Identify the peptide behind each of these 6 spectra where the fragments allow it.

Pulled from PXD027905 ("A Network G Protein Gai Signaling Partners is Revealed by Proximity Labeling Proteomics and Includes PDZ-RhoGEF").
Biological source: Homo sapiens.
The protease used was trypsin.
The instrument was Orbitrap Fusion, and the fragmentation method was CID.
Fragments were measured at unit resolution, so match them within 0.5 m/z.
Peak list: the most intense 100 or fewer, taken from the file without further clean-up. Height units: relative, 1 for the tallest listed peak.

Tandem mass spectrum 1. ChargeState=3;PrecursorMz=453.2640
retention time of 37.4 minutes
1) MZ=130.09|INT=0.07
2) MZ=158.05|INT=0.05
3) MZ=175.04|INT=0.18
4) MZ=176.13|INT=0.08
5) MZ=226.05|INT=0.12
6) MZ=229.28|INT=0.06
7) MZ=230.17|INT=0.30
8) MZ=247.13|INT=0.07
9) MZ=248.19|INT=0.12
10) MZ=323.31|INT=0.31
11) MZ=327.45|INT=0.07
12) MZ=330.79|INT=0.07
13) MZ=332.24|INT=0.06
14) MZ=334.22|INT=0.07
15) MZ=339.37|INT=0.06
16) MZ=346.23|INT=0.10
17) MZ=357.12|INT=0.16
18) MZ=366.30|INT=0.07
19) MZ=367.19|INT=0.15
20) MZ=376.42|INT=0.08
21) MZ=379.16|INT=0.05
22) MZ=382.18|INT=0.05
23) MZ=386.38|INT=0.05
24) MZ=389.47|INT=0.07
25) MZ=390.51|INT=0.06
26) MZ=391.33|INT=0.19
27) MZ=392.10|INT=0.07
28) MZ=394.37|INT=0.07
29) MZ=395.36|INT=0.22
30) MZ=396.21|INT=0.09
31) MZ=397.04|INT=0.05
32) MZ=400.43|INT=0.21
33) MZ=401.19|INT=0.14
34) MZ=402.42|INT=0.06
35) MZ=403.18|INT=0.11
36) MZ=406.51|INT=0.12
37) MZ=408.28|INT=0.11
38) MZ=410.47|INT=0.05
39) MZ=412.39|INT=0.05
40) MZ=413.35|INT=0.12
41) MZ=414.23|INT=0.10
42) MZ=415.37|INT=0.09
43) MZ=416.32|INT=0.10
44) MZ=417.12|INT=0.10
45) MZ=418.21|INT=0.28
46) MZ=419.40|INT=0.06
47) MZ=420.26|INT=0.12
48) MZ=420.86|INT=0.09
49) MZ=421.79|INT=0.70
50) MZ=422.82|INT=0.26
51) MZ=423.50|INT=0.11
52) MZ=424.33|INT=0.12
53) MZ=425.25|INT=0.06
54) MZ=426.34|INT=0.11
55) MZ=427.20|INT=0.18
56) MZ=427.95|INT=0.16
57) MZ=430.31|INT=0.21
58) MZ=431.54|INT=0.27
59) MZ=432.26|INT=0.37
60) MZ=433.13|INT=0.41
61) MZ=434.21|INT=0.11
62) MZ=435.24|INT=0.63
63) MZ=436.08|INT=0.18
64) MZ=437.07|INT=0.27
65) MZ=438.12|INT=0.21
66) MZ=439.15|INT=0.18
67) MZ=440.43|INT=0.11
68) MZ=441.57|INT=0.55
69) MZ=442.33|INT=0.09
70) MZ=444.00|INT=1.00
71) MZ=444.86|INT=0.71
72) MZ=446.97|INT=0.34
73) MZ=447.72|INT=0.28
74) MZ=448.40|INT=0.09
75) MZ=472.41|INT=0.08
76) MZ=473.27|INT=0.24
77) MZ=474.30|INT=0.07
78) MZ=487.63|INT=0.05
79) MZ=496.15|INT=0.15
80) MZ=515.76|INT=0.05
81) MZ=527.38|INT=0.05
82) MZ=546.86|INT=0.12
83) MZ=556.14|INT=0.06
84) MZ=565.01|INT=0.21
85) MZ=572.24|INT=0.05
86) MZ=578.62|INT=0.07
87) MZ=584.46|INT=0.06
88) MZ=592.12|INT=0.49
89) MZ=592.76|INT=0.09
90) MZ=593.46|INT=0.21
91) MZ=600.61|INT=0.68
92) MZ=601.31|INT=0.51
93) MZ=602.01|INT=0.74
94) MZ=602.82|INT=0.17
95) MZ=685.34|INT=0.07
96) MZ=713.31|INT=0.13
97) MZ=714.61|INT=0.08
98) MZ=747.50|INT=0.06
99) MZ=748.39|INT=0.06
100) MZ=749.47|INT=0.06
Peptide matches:
  (tmt)-HC(cam)GELK(tmt)R | about even, 45%
Marked peaks:
y1: 175.04
y3^2+: 323.31
b4^2+: 357.12
b1: 367.19
y5^2+: 416.32
b2: 527.38
b6^2+: 592.12
b4: 713.31

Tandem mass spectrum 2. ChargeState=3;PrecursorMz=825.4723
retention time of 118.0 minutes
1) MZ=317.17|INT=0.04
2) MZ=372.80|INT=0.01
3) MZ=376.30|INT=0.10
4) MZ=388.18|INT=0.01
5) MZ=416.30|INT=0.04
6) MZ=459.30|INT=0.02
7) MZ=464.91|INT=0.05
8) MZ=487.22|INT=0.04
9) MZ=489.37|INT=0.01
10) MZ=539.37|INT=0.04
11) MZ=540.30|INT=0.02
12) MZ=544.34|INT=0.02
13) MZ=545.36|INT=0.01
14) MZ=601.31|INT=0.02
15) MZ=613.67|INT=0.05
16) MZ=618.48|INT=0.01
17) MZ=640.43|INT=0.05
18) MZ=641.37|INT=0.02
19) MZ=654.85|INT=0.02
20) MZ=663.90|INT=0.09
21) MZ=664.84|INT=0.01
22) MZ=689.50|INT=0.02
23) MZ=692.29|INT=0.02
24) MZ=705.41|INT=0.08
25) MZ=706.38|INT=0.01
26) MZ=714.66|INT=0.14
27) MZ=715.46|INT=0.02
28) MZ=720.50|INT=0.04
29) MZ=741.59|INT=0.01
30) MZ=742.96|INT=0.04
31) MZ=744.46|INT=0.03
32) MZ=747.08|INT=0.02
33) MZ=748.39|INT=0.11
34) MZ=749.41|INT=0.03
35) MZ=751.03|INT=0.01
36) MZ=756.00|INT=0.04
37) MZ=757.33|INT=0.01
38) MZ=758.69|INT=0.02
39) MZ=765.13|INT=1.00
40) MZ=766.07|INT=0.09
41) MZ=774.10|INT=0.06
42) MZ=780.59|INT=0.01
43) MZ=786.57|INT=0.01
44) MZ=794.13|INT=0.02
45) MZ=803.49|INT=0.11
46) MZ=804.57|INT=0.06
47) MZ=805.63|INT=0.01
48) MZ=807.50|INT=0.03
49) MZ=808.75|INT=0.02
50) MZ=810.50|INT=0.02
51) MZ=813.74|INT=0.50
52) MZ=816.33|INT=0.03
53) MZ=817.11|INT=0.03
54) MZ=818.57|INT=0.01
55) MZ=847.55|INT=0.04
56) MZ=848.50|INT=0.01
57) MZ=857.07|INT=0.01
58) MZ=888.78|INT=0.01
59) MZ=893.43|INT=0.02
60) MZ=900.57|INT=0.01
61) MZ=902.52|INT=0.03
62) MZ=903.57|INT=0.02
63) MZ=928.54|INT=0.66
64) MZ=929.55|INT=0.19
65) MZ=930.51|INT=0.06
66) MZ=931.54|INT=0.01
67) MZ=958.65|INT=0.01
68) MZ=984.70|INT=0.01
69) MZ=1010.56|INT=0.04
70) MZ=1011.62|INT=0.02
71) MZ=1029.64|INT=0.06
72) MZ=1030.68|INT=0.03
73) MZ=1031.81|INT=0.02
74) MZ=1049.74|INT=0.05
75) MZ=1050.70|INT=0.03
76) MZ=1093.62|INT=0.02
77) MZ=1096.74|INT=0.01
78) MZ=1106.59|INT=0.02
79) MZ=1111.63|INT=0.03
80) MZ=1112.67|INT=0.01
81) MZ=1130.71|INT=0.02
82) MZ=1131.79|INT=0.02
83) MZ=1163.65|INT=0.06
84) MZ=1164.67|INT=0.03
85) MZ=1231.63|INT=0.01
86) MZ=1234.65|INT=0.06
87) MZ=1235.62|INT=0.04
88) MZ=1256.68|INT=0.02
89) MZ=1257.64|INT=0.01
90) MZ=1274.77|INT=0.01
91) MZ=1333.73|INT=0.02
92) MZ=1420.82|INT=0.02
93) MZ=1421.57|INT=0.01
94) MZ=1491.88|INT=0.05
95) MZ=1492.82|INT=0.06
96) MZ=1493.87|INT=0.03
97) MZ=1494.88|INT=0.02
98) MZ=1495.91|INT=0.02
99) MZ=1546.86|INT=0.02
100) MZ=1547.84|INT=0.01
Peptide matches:
  (tmt)-TSSLAPVVGTTTTTPSPSAIK(tmt) | highly likely, 95%
Marked peaks:
y1: 376.30
y6^2+: 416.30
y7^2+: 464.91
b3-H2O: 487.22
b12-H2O^2+: 663.90
b5: 689.50
b13-H2O^2+: 714.66
y5: 744.46
b14-H2O^2+: 765.13
b14^2+: 774.10
b15-H2O^2+: 813.74
y7: 928.54
y7 iso1: 929.55
y8: 1029.64
y8 iso1: 1030.68

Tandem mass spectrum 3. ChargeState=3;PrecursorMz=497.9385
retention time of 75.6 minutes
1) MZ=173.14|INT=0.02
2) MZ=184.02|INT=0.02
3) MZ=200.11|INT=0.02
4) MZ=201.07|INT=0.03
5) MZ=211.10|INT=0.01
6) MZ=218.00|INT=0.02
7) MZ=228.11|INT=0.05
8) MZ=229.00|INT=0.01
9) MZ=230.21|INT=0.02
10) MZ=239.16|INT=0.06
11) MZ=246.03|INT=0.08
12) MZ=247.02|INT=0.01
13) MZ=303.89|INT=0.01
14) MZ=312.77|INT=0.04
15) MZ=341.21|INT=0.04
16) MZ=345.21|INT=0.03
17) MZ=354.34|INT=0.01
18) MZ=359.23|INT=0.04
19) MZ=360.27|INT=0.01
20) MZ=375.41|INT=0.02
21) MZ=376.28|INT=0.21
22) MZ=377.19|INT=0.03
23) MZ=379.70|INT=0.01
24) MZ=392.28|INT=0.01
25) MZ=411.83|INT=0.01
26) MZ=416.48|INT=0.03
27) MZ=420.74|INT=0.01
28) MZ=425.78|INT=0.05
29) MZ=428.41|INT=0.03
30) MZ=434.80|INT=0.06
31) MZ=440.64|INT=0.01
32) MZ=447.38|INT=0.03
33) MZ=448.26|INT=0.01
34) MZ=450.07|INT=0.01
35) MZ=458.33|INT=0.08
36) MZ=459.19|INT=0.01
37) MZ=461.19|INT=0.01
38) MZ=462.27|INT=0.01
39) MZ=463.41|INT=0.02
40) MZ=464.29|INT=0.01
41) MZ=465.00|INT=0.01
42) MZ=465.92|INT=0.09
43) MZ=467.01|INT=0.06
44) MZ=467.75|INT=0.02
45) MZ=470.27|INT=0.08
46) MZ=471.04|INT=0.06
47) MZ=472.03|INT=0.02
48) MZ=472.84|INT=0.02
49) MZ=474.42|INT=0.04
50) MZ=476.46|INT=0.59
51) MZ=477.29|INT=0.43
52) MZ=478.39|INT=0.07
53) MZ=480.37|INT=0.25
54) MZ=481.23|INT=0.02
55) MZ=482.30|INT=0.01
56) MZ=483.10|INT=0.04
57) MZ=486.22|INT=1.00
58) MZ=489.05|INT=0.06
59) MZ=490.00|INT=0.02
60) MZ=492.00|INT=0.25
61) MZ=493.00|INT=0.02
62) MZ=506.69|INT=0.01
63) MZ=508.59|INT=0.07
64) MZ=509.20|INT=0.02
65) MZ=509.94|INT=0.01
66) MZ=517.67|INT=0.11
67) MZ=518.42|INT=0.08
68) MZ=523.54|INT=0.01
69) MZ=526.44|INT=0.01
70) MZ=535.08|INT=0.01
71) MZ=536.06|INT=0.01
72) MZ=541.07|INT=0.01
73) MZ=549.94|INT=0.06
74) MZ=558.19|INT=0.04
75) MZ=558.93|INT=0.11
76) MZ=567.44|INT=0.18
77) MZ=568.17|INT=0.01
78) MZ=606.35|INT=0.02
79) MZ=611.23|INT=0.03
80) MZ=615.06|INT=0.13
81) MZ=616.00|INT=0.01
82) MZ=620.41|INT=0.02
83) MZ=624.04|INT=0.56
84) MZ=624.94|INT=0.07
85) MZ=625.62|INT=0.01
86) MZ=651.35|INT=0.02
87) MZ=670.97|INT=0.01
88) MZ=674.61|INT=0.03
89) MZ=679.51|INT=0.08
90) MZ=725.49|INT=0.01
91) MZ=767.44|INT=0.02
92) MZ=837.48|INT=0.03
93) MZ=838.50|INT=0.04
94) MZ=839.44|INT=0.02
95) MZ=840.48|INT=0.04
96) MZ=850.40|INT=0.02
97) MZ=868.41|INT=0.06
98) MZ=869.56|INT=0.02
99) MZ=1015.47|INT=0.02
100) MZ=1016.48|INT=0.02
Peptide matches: not identified

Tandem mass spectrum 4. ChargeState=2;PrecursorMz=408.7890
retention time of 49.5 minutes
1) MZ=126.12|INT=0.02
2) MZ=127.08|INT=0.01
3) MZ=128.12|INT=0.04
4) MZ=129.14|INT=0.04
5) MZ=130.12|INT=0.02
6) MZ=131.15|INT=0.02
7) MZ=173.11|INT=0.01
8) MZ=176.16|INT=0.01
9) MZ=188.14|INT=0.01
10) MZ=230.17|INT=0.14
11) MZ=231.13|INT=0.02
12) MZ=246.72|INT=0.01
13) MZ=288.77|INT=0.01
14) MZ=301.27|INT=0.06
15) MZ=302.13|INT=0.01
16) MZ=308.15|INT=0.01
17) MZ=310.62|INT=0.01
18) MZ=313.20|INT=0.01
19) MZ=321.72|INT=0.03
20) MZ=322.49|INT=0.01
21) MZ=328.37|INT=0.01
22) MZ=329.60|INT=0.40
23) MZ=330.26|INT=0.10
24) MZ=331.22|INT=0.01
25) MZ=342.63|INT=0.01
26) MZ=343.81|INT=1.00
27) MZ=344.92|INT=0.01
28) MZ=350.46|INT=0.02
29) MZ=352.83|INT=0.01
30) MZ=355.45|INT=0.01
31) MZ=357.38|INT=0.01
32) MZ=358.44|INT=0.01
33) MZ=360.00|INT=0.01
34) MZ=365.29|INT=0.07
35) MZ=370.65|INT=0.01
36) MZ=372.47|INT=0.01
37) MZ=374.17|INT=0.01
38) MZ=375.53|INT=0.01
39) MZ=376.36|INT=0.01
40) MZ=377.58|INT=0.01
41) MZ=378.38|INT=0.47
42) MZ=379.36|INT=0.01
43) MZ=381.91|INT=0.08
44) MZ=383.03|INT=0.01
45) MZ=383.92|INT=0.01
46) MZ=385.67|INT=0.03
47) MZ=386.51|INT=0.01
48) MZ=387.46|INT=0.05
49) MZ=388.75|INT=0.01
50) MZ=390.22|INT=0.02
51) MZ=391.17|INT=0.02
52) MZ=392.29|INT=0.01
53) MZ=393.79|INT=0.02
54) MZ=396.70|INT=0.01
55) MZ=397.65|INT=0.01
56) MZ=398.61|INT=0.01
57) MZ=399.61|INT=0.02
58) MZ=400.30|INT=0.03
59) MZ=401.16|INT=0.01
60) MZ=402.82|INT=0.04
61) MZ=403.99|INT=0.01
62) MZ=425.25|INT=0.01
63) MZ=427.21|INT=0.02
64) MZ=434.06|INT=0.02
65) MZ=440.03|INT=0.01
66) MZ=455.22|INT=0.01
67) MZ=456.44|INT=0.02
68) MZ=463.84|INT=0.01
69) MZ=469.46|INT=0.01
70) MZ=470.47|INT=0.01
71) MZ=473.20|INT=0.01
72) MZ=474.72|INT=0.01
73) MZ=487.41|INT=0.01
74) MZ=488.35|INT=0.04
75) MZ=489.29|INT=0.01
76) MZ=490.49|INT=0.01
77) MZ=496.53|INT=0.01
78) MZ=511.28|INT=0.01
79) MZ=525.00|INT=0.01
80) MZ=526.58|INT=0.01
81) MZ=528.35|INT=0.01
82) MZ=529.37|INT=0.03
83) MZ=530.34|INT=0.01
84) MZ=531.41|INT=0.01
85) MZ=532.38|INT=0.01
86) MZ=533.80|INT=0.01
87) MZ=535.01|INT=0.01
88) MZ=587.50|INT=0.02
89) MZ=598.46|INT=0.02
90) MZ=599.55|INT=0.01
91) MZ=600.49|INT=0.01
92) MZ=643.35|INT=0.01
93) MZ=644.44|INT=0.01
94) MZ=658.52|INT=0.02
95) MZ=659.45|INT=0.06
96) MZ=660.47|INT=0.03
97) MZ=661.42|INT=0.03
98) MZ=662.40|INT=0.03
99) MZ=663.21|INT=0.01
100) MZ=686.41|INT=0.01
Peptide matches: unknown

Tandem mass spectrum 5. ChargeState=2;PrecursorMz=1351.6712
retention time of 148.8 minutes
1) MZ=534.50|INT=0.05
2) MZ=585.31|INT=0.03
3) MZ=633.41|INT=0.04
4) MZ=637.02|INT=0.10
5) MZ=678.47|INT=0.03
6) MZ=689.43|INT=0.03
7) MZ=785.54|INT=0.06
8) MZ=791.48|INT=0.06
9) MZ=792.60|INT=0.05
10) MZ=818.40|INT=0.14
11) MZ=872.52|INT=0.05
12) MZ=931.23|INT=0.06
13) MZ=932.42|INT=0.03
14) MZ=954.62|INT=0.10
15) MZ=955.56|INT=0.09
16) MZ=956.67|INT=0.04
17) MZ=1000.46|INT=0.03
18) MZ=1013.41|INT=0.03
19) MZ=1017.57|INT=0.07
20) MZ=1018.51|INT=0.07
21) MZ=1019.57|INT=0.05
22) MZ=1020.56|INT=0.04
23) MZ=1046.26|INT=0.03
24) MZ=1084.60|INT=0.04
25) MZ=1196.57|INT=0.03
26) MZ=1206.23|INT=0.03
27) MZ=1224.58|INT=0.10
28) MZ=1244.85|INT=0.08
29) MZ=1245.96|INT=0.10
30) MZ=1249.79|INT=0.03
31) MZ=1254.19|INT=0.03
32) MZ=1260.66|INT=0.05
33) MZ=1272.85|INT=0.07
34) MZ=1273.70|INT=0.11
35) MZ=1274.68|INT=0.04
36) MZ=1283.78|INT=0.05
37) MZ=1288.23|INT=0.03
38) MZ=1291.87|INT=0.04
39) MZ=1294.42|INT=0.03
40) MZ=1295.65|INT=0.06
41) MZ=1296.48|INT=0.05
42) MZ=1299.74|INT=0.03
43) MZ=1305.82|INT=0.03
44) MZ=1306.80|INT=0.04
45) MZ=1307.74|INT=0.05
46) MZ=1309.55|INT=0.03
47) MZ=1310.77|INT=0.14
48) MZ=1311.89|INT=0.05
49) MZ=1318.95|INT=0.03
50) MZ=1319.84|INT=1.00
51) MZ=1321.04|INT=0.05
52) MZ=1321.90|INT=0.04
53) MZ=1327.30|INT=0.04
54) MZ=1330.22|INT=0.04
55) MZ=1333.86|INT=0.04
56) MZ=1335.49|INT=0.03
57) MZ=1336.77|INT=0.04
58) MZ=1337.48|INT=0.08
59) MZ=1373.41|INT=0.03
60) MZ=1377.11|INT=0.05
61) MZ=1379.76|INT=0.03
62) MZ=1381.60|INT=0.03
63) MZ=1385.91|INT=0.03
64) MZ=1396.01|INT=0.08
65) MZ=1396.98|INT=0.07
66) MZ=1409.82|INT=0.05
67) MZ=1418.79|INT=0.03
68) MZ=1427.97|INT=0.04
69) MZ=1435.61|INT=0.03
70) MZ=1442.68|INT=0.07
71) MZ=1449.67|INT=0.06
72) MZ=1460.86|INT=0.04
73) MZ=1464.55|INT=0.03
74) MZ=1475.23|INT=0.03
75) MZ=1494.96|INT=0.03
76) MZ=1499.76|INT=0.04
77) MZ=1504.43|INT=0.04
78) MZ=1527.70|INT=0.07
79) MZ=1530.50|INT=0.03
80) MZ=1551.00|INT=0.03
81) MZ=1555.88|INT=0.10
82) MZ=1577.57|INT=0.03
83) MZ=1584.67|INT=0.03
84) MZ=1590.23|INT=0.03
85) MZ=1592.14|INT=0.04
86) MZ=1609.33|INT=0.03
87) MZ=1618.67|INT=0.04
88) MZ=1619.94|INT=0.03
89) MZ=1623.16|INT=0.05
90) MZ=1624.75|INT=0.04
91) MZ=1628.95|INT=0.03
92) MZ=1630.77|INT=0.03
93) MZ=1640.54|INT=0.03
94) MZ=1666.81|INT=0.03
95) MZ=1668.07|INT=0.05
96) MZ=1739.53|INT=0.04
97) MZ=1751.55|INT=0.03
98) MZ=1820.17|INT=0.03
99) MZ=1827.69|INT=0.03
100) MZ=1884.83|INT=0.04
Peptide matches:
  (tmt)-LIESLSQM(ox)LSMGFSDEGGWLTR | highly likely, 90%
Marked peaks:
y6: 689.43
b5: 785.54
y7: 818.40
b6: 872.52
y9: 1020.56
y11: 1224.58
b9: 1260.66
a10: 1319.84
y13: 1442.68
b11-H2O: 1460.86
y14: 1555.88

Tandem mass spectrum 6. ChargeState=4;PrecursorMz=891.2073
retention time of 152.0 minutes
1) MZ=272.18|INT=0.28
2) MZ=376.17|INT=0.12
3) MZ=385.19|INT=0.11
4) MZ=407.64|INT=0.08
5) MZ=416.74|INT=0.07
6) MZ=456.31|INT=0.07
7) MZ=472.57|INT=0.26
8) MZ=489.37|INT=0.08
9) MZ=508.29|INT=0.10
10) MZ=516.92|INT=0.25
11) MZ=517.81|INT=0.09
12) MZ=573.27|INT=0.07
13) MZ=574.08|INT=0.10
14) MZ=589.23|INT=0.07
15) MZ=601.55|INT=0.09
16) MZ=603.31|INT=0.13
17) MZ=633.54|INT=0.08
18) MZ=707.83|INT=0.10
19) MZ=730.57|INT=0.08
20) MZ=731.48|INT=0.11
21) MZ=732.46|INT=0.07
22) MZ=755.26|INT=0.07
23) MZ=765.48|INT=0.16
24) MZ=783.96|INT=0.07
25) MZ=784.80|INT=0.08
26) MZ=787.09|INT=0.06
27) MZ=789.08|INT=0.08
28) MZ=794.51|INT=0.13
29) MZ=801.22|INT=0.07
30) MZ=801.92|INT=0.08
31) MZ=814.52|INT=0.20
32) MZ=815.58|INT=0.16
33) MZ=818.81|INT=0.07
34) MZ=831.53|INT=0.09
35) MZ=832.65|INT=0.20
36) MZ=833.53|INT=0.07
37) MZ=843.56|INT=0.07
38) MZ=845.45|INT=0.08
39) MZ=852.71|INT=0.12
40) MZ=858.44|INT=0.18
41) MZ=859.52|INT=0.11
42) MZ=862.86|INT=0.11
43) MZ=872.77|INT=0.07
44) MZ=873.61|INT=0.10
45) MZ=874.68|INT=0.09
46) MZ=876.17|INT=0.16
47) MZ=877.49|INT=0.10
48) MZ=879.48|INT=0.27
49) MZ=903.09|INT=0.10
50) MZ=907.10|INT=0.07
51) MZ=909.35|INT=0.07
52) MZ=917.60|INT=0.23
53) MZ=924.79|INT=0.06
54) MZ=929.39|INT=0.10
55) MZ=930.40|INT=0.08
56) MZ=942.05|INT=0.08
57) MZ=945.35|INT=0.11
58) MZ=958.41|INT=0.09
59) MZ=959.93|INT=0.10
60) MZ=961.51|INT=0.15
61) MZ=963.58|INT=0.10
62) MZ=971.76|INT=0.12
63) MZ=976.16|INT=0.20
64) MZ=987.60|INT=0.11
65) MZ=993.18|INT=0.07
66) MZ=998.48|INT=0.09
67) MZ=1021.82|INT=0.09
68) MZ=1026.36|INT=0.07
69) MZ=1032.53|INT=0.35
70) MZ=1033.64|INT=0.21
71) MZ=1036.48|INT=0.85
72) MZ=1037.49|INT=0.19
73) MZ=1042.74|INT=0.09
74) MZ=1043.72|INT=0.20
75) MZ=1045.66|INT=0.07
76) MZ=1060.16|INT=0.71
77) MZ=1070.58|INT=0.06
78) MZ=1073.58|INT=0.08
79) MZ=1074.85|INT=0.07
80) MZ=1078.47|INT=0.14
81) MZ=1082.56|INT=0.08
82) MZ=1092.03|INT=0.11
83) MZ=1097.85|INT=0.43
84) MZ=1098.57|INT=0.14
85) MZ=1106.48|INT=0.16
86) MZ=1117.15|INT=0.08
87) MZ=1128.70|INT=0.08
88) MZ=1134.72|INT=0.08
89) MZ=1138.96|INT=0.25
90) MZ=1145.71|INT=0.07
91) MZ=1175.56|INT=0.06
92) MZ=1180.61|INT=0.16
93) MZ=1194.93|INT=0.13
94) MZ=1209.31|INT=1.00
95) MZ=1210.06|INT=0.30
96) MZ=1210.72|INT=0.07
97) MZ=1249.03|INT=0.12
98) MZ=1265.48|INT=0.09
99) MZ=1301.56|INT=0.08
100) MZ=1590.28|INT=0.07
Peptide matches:
  (tmt)-LC(cam)EVTEAIGDC(cam)ENLSELILTENLLM(ox)ALPR | highly likely, 90%
Marked peaks:
y2: 272.18
y3: 385.19
y4: 456.31
y5: 603.31
b4: 731.48
b4 iso1: 732.46
b5-H2O: 814.52
b5: 832.65
b5 iso1: 833.53
b14^2+: 917.60
b6: 961.51
b7: 1032.53
b7 iso1: 1033.64
b18^2+: 1138.96
b8: 1145.71
y20^2+: 1180.61
y21^2+: 1209.31